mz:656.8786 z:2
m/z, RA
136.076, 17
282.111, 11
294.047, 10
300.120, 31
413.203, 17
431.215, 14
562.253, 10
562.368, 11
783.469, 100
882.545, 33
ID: DTTIVPVELAVR 60%
Observed mass: 1311.743 Da
Fragment annotation: 300.120: b3-H2O, 413.203: b4-H2O, 431.215: b4, 783.469: y7, 882.545: y8

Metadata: Sample origin: Eubacterium maltosivorans. Recorded for this sample: material: cells; medium: basal medium with 2.5 g/L peptone and 2.5 g/L yeast extract; time: late exponential phase. The digest was prepared with trypsin. These are HCD spectra acquired on Orbitrap Exploris 480.